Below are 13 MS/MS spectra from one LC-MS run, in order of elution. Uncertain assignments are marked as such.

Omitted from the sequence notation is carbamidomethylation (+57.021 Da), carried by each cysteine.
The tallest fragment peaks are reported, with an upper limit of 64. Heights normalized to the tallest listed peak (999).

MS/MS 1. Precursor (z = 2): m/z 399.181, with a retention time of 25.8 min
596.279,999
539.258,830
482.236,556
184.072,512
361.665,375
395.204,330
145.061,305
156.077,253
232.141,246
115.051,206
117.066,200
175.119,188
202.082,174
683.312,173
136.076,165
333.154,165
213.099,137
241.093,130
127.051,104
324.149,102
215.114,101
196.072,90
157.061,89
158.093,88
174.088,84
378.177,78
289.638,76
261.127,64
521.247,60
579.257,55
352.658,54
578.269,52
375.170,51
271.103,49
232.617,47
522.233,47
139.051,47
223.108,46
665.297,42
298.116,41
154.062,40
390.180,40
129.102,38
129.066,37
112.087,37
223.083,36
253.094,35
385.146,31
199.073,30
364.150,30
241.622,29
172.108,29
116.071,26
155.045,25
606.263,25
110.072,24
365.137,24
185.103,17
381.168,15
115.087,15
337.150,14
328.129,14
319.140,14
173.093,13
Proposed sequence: GGSGGSYGR
Certainty: high, 99%
Other candidates: -
Formula: C31H48N12O13; Calculated monoisotopic mass: 796.3464 Da; Species: Homo sapiens
Peaks accounted for: Imm-R-NH3 (112.087) | b2+ (115.051) | int. GS-CO (117.066) | int. GS-H2O (127.051) | Imm-Y (136.076) | int. GS (145.061) | y1-NH3+ (158.093) | a3+ (174.088) | y1+ (175.119) | b3-H2O+ (184.072) | b3+ (202.082) | y2-NH3+ (215.114) | y2+ (232.141) | y4-H2O++ (232.617) | b4-H2O+ (241.093) | y4++ (241.622) | y5-H2O++ (261.127) | y6-H2O++ (289.638) | b5-H2O+ (298.116) | y7-H2O++ (333.154) | y8-H2O++ (361.665) | y3-NH3+ (378.177) | b6-H2O+ (385.146) | parent-H2O++ (390.180) | y3+ (395.204) | y4+ (482.236) | y5-H2O+ (521.247) | y5-NH3+ (522.233) | y5+ (539.258) | y6-H2O+ (578.269) | y6-NH3+ (579.257) | y6+ (596.279) | y7-H2O+ (665.297) | y7+ (683.312)

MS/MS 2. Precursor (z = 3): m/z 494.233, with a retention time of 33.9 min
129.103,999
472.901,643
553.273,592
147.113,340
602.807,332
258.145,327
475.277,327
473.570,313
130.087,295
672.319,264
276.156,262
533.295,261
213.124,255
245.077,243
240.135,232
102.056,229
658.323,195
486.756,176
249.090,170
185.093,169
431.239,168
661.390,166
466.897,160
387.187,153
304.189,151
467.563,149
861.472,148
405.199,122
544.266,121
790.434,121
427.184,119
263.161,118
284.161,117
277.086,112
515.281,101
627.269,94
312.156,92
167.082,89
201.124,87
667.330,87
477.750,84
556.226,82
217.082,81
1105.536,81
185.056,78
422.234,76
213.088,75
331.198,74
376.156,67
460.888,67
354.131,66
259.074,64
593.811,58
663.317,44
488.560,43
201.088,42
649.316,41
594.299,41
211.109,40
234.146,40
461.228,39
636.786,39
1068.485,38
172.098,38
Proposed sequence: M(+15.99)EVDEAEKKEEK
Certainty: high, 99%
Other candidates: -
Formula: C60H101N15O26S; Calculated monoisotopic mass: 1479.6763 Da; Species: Homo sapiens
Peaks accounted for: Imm-E (102.056) | y1-H2O+ (129.103) | y1-NH3+ (130.087) | y1+ (147.113) | int. EA (201.088) | b2-CH4SO+ (213.088) | int. DE-CO (217.082) | int. DE (245.077) | a2+ (249.090) | y2-H2O+ (258.145) | b2-H2O+ (259.074) | y2+ (276.156) | b2+ (277.086) | b3-CH4SO+ (312.156) | y5++ (331.198) | b3+ (376.156) | y3-H2O+ (387.187) | y3+ (405.199) | y7-H2O++ (422.234) | b4-CH4SO+ (427.184) | y7++ (431.239) | parent-CH4SO+++ (472.901) | y8-H2O++ (486.756) | parent-NH3+++ (488.560) | y4-H2O+ (515.281) | y4+ (533.295) | y9-H2O++ (544.266) | y9++ (553.273) | b5-CH4SO+ (556.226) | y10-NH3++ (594.299) | y10++ (602.807) | b6-CH4SO+ (627.269) | y11-H2O++ (658.323) | y5+ (661.390) | y11++ (667.330) | y6+ (790.434) | y7+ (861.472) | y9+ (1105.536)

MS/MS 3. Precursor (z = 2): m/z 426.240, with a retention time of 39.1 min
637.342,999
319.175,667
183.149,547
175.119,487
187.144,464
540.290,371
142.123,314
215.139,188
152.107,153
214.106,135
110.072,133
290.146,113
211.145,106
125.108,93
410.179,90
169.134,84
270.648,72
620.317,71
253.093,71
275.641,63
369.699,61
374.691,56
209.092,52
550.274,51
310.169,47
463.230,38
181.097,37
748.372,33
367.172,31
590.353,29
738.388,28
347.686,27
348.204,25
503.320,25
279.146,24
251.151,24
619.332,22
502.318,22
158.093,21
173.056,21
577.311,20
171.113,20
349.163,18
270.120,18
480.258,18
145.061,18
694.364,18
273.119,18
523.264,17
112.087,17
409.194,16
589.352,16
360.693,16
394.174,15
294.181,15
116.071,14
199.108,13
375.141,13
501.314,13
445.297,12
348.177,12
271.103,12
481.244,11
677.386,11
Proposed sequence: LTPIHDR
Certainty: high, 99%
Other candidates: -
Formula: C37H62N12O11; Calculated monoisotopic mass: 850.4661 Da; Species: Homo sapiens
Peaks accounted for: Imm-H (110.072) | Imm-R-NH3 (112.087) | y1-NH3+ (158.093) | int. TP-CO (171.113) | y1+ (175.119) | int. TP-H2O (181.097) | int. PI-CO (183.149) | a2+ (187.144) | int. TP (199.108) | int. PI (211.145) | b2+ (215.139) | int. IH (251.151) | int. HD (253.093) | y4++ (270.648) | y2-NH3+ (273.119) | y2+ (290.146) | b3-H2O+ (294.181) | y5-H2O++ (310.169) | y5++ (319.175) | int. PIH (348.204) | y6-H2O++ (360.693) | y6++ (369.699) | y3-H2O+ (409.194) | y3-NH3+ (410.179) | int. PIHD (463.230) | y4-NH3+ (523.264) | y4+ (540.290) | y5-H2O+ (619.332) | y5-NH3+ (620.317) | y5+ (637.342) | y6+ (738.388)

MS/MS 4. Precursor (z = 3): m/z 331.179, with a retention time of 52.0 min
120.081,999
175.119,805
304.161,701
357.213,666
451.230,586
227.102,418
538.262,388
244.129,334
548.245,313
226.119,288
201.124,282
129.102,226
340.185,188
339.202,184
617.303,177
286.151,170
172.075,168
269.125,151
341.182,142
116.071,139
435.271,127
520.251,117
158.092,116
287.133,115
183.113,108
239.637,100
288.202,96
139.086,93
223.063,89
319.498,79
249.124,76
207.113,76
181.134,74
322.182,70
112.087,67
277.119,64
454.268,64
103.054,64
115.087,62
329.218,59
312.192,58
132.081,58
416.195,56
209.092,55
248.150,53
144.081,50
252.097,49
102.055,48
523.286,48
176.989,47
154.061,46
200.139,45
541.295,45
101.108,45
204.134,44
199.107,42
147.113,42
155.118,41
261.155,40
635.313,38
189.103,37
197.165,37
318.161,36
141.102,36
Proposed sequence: KDIPSFER
Certainty: high, 99%
Other candidates: -
Formula: C44H70N12O14; Calculated monoisotopic mass: 990.5134 Da; Species: Homo sapiens
Peaks accounted for: a1+ (101.108) | Imm-E (102.055) | Imm-R-NH3 (112.087) | Imm-F (120.081) | y1-NH3+ (158.092) | y1+ (175.119) | y3++ (226.119) | b2-NH3+ (227.102) | b2+ (244.129) | int. FE-CO (249.124) | int. FE (277.119) | y2-H2O+ (286.151) | y2-NH3+ (287.133) | y2+ (304.161) | y5++ (318.161) | a3+ (329.218) | b3-H2O+ (339.202) | b3-NH3+ (340.185) | b3+ (357.213) | y3+ (451.230) | b4+ (454.268) | y4-H2O+ (520.251) | b5-H2O+ (523.286) | y4+ (538.262) | b5+ (541.295) | y5-H2O+ (617.303) | y5+ (635.313)

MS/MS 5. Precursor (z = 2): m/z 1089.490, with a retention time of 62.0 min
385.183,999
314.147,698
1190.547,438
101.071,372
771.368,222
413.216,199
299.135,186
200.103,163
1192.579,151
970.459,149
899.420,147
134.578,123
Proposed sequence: NAQAIEDM(+15.99)VGYAQETQHEK
Certainty: fairly high, 90%
Other candidates: -
Formula: C90H140N26O35S; Calculated monoisotopic mass: 2176.9695 Da; Species: Homo sapiens
Peaks accounted for: Imm-Q (101.071) | int. AQ (200.103) | b3+ (314.147) | b4+ (385.183) | y3+ (413.216) | y6+ (771.368) | y7+ (899.420) | y8+ (970.459) | y10+ (1190.547)

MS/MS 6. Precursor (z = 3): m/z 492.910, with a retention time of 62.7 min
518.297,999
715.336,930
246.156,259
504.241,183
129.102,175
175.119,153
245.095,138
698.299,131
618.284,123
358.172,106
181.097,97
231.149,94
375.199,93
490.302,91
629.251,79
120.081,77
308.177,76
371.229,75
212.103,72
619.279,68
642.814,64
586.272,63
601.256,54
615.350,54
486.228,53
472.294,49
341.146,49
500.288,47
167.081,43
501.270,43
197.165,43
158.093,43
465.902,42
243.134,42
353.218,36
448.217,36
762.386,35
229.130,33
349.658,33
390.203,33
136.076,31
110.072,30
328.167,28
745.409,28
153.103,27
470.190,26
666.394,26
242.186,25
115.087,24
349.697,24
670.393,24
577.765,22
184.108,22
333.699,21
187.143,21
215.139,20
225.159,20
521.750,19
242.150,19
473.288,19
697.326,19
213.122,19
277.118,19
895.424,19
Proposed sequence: KIEFPM(+15.99)PNEEAR
Certainty: high, 99%
Other candidates: -
Formula: C64H101N17O21S; Calculated monoisotopic mass: 1475.7079 Da; Species: Homo sapiens
Peaks accounted for: Imm-F (120.081) | y1-NH3+ (158.093) | y1+ (175.119) | int. PN-CO (184.108) | int. PN (212.103) | int. IE-CO (215.139) | b2-NH3+ (225.159) | y2-NH3+ (229.130) | b2+ (242.186) | int. IE (243.134) | int. PM(+15.99) (245.095) | y2+ (246.156) | int. EF (277.118) | b5++ (308.177) | int. PNE (341.146) | y6-NH3++ (349.658) | b3-H2O+ (353.218) | y6++ (358.172) | b3+ (371.229) | y3+ (375.199) | int. IEF (390.203) | int. PNEE (470.190) | y4-H2O+ (486.228) | a4+ (490.302) | b4-H2O+ (500.288) | b4-NH3+ (501.270) | y4+ (504.241) | b4+ (518.297) | y5-NH3+ (601.256) | b5+ (615.350) | y5+ (618.284) | y6-H2O+ (697.326) | y6+ (715.336) | b6+ (762.386) | y8-CH4SO+ (895.424)

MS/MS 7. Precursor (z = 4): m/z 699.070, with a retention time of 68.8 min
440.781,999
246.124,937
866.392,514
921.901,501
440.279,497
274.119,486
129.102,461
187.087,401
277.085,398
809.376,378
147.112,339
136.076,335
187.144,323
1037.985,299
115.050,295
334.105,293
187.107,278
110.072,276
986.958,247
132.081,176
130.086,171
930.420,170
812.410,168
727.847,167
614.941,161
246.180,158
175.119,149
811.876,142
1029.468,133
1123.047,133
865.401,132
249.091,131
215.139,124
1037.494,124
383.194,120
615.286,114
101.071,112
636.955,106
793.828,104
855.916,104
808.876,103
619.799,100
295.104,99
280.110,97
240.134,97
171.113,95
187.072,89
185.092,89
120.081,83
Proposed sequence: SWM(+15.99)EGLTLQDYSEHCKHNESVVK
Certainty: fairly high, 90%
Other candidates: -
Formula: C119H181N33O41S2; Calculated monoisotopic mass: 2792.2534 Da; Species: Homo sapiens
Peaks accounted for: Imm-Q (101.071) | Imm-H (110.072) | y1-H2O+ (129.102) | y1-NH3+ (130.086) | Imm-Y (136.076) | y1+ (147.112) | a2+ (246.124) | y2+ (246.180) | b2+ (274.119) | int. M(+15.99)EG (334.105) | y13++ (808.876) | y14++ (866.392) | y15-NH3++ (921.901) | y15++ (930.420) | y16++ (986.958) | y17++ (1037.494)

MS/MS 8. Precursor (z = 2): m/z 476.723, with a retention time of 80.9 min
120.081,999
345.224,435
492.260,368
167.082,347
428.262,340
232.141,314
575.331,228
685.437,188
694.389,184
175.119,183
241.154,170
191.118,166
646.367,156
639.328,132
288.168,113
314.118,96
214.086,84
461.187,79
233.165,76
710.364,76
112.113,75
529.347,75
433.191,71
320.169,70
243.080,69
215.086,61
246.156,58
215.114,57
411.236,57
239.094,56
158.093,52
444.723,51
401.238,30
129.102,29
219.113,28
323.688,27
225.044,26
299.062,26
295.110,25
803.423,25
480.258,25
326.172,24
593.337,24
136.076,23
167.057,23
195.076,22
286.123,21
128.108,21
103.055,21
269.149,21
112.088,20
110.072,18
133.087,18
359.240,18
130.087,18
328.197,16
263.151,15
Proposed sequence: (-17.03)-QMAFM(+15.99)LGR
Certainty: high, 99%
Other candidates: -
Formula: C41H65N11O11S2; Calculated monoisotopic mass: 951.4306 Da; Species: Homo sapiens
Peaks accounted for: Imm-R-NH3 (112.088) | Imm-F (120.081) | y1-NH3+ (158.093) | y1+ (175.119) | int. AF-CO (191.118) | a2+ (215.086) | y2-NH3+ (215.114) | int. AF (219.113) | y2+ (232.141) | b2+ (243.080) | a3+ (286.123) | y5-CH4SO++ (288.168) | int. FM(+15.99) (295.110) | b3+ (314.118) | y5++ (320.169) | y3-NH3+ (328.197) | y3+ (345.224) | y4-CH4SO+ (428.262) | a4+ (433.191) | parent-CH4SO++ (444.723) | b4+ (461.187) | y4+ (492.260) | y5-CH4SO+ (575.331) | y5+ (639.328) | y6-CH4SO+ (646.367) | y6+ (710.364)

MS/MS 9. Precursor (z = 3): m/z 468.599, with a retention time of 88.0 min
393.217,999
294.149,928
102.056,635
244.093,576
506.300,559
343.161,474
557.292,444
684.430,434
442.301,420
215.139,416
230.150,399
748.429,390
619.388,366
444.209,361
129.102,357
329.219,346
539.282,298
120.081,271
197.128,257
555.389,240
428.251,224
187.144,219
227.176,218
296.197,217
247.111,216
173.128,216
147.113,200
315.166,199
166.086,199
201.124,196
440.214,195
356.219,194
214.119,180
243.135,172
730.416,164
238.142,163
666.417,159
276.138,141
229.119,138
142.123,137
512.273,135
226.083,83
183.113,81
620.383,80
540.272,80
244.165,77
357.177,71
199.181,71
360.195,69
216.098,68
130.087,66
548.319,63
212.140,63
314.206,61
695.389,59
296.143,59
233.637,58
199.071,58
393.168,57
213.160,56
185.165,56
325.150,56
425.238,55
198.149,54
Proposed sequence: ITVNEVELLVM(+15.99)K
Certainty: high, 99%
Other candidates: -
Formula: C62H110N14O20S; Calculated monoisotopic mass: 1402.7742 Da; Species: Homo sapiens
Peaks accounted for: Imm-E (102.056) | y1-H2O+ (129.102) | y1-NH3+ (130.087) | y1+ (147.113) | int. TV-CO (173.128) | int. TV-H2O (183.113) | int. LV-CO (185.165) | a2+ (187.144) | b2-H2O+ (197.128) | int. LL-CO (199.181) | int. TV (201.124) | int. LV (213.160) | int. VN (214.119) | b2+ (215.139) | int. NE-CO (216.098) | int. NE-H2O (226.083) | int. LL (227.176) | int. EV (229.119) | y2-CH4SO+ (230.150) | int. EL (243.135) | int. NE (244.093) | int. VM(+15.99) (247.111) | y2-H2O+ (276.138) | y2+ (294.149) | b3-H2O+ (296.197) | b3+ (314.206) | int. TVN (315.166) | int. VNE-H2O (325.150) | y3-CH4SO+ (329.219) | int. VNE (343.161) | int. ELL (356.219) | int. LVM(+15.99) (360.195) | y3+ (393.217) | b4+ (428.251) | y4-CH4SO+ (442.301) | int. TVNE (444.209) | y4+ (506.300) | b5-H2O+ (539.282) | b5-NH3+ (540.272) | y5-CH4SO+ (555.389) | b5+ (557.292) | y5+ (619.388) | y6-CH4SO+ (684.430) | y6-H2O+ (730.416) | y6+ (748.429)

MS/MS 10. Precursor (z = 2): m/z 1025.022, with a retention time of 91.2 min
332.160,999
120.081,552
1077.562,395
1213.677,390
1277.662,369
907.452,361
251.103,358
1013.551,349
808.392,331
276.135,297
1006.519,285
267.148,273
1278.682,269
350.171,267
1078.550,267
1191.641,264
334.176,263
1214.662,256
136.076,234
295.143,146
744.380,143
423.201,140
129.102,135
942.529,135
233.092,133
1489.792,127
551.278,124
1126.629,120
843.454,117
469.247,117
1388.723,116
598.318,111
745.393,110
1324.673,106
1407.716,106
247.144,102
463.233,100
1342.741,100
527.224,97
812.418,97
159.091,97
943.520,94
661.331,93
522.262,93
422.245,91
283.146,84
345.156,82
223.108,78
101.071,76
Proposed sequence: YSVFFQSLAVVEQEM(+15.99)KK
Certainty: high, 99%
Other candidates: -
Formula: C94H145N21O28S; Calculated monoisotopic mass: 2048.0289 Da; Species: Homo sapiens
Peaks accounted for: Imm-Q (101.071) | Imm-F (120.081) | y1-H2O+ (129.102) | Imm-Y (136.076) | a2+ (223.108) | b2-H2O+ (233.092) | int. VF (247.144) | b2+ (251.103) | int. FF-CO (267.148) | int. FQ (276.135) | int. FF (295.143) | b3-H2O+ (332.160) | int. SVF (334.176) | b3+ (350.171) | y3+ (422.245) | int. FFQ (423.201) | y4+ (551.278) | y5-H2O+ (661.331) | y6+ (808.392) | y7-CH4SO+ (843.454) | y7+ (907.452) | y8-CH4SO+ (942.529) | y8+ (1006.519) | y9+ (1077.562) | y11-CH4SO+ (1213.677) | y11+ (1277.662) | y12-NH3+ (1388.723)

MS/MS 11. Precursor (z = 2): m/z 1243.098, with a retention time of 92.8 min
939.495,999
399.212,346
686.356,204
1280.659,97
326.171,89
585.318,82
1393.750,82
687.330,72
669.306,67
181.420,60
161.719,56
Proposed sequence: ETIEDVEEM(+15.99)LNNLPGVTSVHSR
Certainty: fairly high, 90%
Other candidates: -
Formula: C103H169N29O40S; Calculated monoisotopic mass: 2484.1802 Da; Species: Homo sapiens
Peaks accounted for: b3-H2O+ (326.171) | y3+ (399.212) | y5+ (585.318) | b6-H2O+ (669.306) | y6+ (686.356) | b6+ (687.330) | y9+ (939.495) | y12+ (1280.659) | y13+ (1393.750)

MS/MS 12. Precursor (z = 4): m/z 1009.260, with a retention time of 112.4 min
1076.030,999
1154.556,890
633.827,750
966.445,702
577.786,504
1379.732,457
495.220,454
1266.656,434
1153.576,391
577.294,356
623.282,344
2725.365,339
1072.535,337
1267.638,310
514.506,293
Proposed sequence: FHGILDQGEGVLIIFDEPPVDKTYEAALETIQNM(+15.99)SK
Certainty: low, 60%
Other candidates: -
Peaks accounted for: y4+ (495.220) | b11++ (577.294) | y5+ (623.282) | b12++ (633.827) | y8+ (966.445) | y19++ (1076.030) | b11+ (1153.576) | b12+ (1266.656) | b34+++ (1267.638) | b13+ (1379.732)

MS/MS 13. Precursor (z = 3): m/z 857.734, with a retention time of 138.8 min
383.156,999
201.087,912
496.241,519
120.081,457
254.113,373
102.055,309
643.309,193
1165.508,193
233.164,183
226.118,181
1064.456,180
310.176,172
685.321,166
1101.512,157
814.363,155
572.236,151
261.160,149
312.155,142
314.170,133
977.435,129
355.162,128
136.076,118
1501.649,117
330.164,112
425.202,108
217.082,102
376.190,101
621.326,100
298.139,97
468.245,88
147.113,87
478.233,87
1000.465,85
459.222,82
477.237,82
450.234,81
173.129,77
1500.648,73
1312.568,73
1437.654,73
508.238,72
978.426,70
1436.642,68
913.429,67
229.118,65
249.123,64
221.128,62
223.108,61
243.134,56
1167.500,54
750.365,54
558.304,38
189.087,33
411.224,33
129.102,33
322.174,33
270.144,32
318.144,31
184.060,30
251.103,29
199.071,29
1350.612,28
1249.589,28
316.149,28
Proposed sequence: (-17.03)-QAAELFLDTVSTFTSYELM(+15.99)DYK
Certainty: high, 99%
Other candidates: -
Formula: C117H171N23O40S; Calculated monoisotopic mass: 2570.1774 Da; Species: Homo sapiens
Peaks accounted for: Imm-E (102.055) | Imm-F (120.081) | y1-H2O+ (129.102) | Imm-Y (136.076) | y1+ (147.113) | int. ST (189.087) | int. DT-H2O (199.071) | int. AE (201.087) | int. DT (217.082) | int. TF-CO (221.128) | int. SY-CO (223.108) | a3+ (226.118) | int. LD (229.118) | int. LF-CO (233.164) | int. EL (243.134) | int. TF (249.123) | int. SY (251.103) | b3+ (254.113) | int. LF (261.160) | int. DTV-H2O (298.139) | y2+ (310.176) | int. LDT-H2O (312.155) | int. AEL (314.170) | int. DTV (316.149) | int. LDT (330.164) | a4+ (355.162) | b4+ (383.156) | y3+ (425.202) | a5+ (468.245) | int. FLDT (477.237) | b5-H2O+ (478.233) | b5+ (496.241) | y4-CH4SO+ (508.238) | y4+ (572.236) | y5-CH4SO+ (621.326) | b6+ (643.309) | y5+ (685.321) | y6-CH4SO+ (750.365) | y6+ (814.363) | y7-CH4SO+ (913.429) | y7+ (977.435) | y8-CH4SO+ (1000.465) | y8+ (1064.456) | y9-CH4SO+ (1101.512) | y9+ (1165.508) | y10+ (1312.568) | y12+ (1500.648) | y12+ isotope (1501.649)

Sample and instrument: Derived from Homo sapiens. The study screens for proteins that interact with the proteasome in human HCT116 cells. Cells with an endogenous PSMD6-EGFP-3xFLAG knock-in and untagged wild-type cells were formaldehyde cross-linked, and proteasome complexes were affinity-purified with anti-FLAG beads for LC-MS/MS, with wild type as the background control. Formaldehyde cross-linking, lysis with bortezomib, anti-FLAG agarose pull-down, 3xFLAG peptide elution, decrosslinking in LDS buffer, short SDS-PAGE, in-gel trypsin digestion, LC-MS/MS on Q Exactive. Conditions of this sample: strain: HCT116; material: cells; genotype: PSMD6-EGFP-3xFLAG knock-in (homozygous); treatment: formaldehyde cross-linking 0.2%; extract: anti-FLAG pull-down, FLAG peptide elution. Proteolysis was carried out with trypsin. Peptides were fragmented with HCD and the spectra were recorded on Q Exactive.